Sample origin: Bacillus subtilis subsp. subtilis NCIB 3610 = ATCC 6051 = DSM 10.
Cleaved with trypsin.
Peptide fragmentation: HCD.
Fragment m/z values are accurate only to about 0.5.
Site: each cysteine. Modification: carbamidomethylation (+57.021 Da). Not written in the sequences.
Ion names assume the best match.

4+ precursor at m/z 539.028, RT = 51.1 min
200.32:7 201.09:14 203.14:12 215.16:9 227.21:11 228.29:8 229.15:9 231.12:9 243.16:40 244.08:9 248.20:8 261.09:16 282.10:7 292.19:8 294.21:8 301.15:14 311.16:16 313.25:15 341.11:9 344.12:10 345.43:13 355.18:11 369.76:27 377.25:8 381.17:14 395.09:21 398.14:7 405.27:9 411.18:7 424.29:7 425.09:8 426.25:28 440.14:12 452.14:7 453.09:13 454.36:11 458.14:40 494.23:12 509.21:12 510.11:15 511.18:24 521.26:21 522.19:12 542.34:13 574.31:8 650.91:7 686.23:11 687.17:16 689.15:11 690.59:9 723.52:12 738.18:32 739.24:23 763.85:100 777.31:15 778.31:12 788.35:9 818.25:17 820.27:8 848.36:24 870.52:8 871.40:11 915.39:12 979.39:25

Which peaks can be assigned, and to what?
y2 +TK: 248.20
y3 +F: 395.09
y4 +D: 510.11
y6 +PM: 738.18
y6++: 369.76
y11++: 686.23
y11+++: 458.14
y13++ +PG: 763.85
y15++ +TI: 870.52
b3 +DAN: 301.15
y3-H2O: 377.25

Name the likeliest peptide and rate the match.
  DANLTIPGHLHFVPMDFTK [99%]

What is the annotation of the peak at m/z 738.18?
m/z 738.18 is y6: the last 6 residues (PMDFTK), charge 1+.

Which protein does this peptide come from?
Putative S-adenosyl-L-methionine-dependent methyltransferase YktD (yktD, Q45500), residues 148 to 166.

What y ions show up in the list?
y2, y3, y4, y6, y11, y13 and y15.

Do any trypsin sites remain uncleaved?
No site was missed.